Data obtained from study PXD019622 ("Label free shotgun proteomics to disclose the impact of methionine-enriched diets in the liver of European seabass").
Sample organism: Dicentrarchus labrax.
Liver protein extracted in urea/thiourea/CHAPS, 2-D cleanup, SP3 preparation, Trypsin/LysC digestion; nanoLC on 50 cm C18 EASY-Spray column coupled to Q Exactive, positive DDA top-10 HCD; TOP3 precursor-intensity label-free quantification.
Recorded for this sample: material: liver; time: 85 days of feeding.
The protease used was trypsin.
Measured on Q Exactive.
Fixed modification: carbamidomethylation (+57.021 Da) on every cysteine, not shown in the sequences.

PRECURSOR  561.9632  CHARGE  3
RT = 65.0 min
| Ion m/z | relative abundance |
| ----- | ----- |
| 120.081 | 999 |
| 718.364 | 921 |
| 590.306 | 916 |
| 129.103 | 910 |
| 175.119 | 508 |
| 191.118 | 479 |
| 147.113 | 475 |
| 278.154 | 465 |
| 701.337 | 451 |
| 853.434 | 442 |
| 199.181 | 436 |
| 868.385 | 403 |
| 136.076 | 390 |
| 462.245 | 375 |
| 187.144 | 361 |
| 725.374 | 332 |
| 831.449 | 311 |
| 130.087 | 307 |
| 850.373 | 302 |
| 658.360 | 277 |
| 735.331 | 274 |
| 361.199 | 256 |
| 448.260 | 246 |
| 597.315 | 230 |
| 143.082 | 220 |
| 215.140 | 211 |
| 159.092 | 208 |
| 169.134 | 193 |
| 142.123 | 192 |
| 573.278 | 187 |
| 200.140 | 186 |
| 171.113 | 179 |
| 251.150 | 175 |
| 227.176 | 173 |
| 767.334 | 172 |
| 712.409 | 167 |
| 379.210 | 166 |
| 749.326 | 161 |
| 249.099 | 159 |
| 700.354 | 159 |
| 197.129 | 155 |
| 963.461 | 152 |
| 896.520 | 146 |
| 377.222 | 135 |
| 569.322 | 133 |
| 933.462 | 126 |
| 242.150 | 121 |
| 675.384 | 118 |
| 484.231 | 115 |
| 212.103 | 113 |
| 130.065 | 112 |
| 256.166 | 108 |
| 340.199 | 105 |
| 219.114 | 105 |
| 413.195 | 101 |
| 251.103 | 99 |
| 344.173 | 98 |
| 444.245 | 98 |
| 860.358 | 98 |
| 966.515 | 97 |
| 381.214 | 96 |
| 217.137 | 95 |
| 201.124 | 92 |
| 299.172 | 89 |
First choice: AFQHLQQLQQTWR (prob. 99%)
Mods: none; Formula: C76H114N24O20; Precursor error: +2.2 ppm; Matched intensity: 47%; Cleavages seen: 10 of 12; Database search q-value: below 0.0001; Protein match: Geranylgeranyl transferase type-1 subunit beta (pggt1b, A0A8P4KAV3); Organism: Dicentrarchus labrax; Neutral mass: 1682.868 Da
Labelled peaks:
120.081,F immonium
159.092,W immonium
175.119,y1
191.118,a2
219.114,b2
242.150,LQ internal
251.150,HL internal
344.173,y2-NH3
361.199,y2
379.210,QHL internal
413.195,FQH internal
462.245,y3
484.231,b4
569.322,a5
573.278,y4-NH3
590.306,y4
597.315,b5
700.354,y5-H2O
701.337,y5-NH3
718.364,y5
725.374,b6
831.449,y6
853.434,b7
966.515,b8